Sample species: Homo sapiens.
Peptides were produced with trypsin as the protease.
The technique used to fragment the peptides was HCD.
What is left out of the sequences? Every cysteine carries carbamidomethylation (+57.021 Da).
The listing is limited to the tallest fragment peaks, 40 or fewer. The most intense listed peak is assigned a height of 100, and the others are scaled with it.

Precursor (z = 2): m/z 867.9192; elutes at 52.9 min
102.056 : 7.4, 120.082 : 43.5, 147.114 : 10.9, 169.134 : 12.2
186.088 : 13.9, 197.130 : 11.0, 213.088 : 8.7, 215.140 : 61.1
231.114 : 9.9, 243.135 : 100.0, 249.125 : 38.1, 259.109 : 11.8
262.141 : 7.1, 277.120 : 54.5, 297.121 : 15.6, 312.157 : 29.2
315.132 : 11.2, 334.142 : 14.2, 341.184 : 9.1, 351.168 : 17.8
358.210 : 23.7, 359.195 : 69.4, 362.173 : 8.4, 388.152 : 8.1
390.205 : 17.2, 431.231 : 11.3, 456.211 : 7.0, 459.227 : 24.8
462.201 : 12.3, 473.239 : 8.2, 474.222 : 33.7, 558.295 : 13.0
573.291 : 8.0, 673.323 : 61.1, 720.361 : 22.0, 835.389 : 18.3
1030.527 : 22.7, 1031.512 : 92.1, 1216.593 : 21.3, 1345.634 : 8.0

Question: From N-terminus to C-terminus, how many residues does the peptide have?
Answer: Peptide length = 15 residues.

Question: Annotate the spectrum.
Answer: [(147.114, "y1"), (262.141, "y2"), (359.195, "y3"), (474.222, "y4"), (573.291, "y5"), (720.361, "y6"), (835.389, "y7"), (1031.512, "y9"), (1216.593, "y11"), (1345.634, "y12"), (673.323, "y12++"), (243.135, "b2"), (390.205, "b3"), (341.184, "y3-H2O"), (456.211, "y4-H2O"), (215.140, "a2"), (169.134, "int. PV-CO"), (186.088, "int. GQ"), (197.130, "int. PV"), (213.088, "int. DP"), (249.125, "int. EF-CO"), (259.109, "int. EF-H2O"), (277.120, "int. EF"), (297.121, "int. EGQ-H2O"), (312.157, "int. PVD"), (315.132, "int. EGQ"), (334.142, "int. FEG"), (362.173, "int. VDF"), (459.227, "int. PVDF"), (462.201, "int. FEGQ"), (558.295, "int. PVDFV"), (102.056, "immonium E"), (120.082, "immonium F")]

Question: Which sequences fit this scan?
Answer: IEFEGQPVDFVDPN[Deamidated]K
Chance of being right: 99%

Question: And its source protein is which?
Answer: Carbamoyl-phosphate synthase [ammonia], mitochondrial (CPS1, P31327), residues 183 to 197.

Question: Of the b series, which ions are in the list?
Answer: b2 and b3.

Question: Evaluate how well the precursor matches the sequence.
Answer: Compared with the calculated m/z (867.9147), the error amounts to +5.2 ppm.

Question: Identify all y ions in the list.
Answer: y1, y2, y3, y4, y5, y6, y7, y9, y11 and y12.